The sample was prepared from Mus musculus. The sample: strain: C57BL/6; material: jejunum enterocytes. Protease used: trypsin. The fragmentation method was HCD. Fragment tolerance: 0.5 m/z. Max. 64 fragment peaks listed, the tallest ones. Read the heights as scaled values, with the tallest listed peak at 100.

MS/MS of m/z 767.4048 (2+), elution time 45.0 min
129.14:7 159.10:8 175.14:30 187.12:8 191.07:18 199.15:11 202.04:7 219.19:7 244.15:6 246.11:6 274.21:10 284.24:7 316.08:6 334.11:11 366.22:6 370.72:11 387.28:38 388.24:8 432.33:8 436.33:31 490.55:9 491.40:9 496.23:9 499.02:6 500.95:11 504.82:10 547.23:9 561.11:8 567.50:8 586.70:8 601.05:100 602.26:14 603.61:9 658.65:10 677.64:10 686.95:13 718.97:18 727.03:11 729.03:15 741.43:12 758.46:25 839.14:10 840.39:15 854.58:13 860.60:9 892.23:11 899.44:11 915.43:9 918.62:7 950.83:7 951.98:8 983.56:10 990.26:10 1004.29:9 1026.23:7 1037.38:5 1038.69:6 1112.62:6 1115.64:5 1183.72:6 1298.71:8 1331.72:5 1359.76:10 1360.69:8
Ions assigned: 601.05: y11(2+), 387.28: b4-18, 436.33: y8(2+), 175.14: y1, 191.07: a2, 854.58: y8-17, 741.43: y7-17, 334.11: b3, 500.95: y9(2+), 658.65: y12(2+), 1359.76: b13, 983.56: y9-17, 915.43: b8-17, 1360.69: b13 M+1, 1298.71: y12-17, 432.33: y4, 388.24: b4-18 M+1, 219.19: b2, 202.04: b2-17, 1112.62: y10-17, 1183.72: y11-17, 246.11: y2, 316.08: b3-18, 1331.72: a13
Assignment: AFDAEELRAVSVAR, 0.99
Calculated mass: 1532.7947 Da
Precursor mass error: +0.2 ppm
Share of listed intensity explained: 50%
Cleavages seen: 7 of 13
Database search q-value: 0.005
Source protein: Beta-1,4 N-acetylgalactosaminyltransferase 1 (B4galnt1, Q09200)
Residues: 105-118
Species: Mus musculus
Precursor neutral mass: 1532.795 Da